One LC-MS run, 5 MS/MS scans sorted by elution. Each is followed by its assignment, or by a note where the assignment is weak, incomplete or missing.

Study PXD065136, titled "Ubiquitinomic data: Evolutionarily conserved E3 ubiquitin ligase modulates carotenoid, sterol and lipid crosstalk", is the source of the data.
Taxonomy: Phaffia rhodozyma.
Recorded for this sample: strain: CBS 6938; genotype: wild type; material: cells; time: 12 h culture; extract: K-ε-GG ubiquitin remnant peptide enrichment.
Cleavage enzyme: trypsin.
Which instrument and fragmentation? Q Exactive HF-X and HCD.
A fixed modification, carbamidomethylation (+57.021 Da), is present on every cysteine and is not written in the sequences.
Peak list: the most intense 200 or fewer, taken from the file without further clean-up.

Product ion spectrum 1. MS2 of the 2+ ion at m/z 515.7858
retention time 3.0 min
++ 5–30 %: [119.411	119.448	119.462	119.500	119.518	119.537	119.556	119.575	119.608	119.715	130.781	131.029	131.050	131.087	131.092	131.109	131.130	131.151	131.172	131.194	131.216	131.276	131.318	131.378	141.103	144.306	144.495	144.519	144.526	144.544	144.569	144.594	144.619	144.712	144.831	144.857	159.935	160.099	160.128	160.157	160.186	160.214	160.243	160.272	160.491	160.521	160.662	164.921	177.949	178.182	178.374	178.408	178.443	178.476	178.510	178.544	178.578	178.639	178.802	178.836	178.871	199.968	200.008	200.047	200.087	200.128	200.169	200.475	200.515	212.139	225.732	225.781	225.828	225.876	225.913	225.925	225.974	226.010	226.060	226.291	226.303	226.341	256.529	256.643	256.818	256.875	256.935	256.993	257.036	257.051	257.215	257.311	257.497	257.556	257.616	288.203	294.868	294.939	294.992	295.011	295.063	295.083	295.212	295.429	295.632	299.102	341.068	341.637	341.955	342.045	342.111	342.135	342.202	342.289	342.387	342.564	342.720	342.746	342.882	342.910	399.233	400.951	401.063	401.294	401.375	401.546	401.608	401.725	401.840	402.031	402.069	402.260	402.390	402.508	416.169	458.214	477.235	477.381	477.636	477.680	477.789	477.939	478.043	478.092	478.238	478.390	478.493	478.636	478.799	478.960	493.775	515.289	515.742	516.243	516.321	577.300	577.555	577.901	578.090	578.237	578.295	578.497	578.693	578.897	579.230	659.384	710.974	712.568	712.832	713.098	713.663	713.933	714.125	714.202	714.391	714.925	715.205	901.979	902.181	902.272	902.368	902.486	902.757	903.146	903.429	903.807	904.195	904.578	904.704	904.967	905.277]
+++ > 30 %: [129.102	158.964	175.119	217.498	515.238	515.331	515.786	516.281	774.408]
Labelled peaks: no assignments
Match: no confident match

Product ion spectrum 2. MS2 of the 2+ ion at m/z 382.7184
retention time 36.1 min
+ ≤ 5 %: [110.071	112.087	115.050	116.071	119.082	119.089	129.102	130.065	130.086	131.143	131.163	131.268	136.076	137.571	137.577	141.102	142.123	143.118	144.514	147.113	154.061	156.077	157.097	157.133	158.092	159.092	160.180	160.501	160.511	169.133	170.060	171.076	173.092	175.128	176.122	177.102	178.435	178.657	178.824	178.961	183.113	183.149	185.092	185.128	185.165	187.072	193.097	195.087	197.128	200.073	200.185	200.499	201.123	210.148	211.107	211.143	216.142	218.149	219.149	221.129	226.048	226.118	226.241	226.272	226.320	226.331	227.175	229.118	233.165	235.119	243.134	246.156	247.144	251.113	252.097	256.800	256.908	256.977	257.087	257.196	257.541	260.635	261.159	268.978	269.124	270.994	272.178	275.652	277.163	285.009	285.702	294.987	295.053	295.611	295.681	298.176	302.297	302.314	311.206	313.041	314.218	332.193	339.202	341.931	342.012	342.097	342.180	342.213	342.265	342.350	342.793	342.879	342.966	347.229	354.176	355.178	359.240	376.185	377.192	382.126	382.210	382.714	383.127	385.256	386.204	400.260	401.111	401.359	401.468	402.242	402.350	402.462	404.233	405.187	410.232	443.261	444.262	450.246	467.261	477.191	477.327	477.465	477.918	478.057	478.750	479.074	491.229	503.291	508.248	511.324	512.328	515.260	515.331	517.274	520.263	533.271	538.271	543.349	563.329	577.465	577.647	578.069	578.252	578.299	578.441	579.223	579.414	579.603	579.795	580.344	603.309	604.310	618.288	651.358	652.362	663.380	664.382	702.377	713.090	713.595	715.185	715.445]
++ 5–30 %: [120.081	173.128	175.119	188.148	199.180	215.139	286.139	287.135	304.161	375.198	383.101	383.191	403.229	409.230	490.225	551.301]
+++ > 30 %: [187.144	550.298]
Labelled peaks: no assignments
Match: not identified

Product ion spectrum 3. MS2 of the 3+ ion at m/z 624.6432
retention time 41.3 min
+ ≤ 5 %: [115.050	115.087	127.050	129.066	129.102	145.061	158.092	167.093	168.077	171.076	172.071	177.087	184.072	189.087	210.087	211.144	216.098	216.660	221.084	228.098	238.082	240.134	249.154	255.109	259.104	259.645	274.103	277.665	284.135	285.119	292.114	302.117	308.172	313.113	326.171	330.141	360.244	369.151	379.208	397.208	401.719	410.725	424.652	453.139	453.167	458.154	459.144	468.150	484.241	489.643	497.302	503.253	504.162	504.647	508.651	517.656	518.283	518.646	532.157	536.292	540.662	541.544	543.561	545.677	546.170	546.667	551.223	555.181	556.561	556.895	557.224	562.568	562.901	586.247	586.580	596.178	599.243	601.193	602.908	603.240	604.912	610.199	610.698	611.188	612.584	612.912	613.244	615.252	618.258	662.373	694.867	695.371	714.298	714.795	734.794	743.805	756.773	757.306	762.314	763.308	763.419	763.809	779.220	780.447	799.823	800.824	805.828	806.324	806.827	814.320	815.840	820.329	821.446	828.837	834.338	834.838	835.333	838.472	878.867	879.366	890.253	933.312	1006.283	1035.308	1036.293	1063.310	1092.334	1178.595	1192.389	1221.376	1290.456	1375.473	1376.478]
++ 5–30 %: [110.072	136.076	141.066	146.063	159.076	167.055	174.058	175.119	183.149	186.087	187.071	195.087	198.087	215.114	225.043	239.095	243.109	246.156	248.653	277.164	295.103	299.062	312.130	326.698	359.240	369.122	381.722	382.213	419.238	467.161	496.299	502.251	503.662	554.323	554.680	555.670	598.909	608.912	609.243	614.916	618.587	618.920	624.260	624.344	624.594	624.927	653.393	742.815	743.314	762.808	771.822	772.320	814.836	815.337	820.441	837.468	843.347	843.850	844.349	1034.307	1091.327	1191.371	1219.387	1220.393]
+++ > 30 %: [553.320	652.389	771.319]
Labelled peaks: no assignments
Match: no confident match

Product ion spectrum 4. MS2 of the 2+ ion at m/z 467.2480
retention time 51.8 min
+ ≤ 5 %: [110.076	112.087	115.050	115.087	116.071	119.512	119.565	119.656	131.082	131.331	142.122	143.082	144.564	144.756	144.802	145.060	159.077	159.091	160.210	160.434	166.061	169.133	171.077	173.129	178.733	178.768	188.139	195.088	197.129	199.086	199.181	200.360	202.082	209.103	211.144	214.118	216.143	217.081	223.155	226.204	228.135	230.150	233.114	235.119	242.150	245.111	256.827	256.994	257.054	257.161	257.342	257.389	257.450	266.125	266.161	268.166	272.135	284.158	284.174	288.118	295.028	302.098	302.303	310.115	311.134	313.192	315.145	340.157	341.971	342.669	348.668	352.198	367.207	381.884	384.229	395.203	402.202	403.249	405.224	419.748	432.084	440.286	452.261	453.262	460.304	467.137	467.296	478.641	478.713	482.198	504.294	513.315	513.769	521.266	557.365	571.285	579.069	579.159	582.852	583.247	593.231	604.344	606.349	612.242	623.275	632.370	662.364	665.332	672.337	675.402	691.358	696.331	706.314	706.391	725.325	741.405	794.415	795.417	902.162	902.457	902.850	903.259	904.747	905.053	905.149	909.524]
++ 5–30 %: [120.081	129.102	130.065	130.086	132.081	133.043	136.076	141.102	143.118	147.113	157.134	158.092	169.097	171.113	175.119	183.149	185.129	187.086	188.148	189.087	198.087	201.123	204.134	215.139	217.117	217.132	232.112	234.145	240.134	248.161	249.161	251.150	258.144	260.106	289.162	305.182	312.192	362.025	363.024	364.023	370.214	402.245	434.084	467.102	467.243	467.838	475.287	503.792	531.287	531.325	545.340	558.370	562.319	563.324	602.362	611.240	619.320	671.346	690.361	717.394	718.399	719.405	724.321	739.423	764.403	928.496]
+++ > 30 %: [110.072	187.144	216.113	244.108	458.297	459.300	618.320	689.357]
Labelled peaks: no assignments
Match: not identified

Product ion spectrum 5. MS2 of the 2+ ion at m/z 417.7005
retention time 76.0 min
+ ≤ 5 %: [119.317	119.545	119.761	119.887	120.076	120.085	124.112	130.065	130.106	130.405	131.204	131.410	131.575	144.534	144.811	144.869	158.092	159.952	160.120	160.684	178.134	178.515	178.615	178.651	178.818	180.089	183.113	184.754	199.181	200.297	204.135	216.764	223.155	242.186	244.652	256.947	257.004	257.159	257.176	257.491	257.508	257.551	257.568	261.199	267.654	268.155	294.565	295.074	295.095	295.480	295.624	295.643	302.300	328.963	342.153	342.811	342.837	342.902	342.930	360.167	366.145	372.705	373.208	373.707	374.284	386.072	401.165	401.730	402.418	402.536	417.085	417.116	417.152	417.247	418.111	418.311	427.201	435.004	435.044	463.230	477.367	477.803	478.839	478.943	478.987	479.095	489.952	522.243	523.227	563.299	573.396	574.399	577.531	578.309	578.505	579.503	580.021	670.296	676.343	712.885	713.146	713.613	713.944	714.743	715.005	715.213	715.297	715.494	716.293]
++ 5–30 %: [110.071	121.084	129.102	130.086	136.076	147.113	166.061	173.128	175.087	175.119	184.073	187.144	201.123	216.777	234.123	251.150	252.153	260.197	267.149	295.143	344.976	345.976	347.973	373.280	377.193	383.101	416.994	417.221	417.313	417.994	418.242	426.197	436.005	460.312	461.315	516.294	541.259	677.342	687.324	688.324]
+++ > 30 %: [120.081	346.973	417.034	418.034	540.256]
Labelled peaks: no assignments
Match: no confident match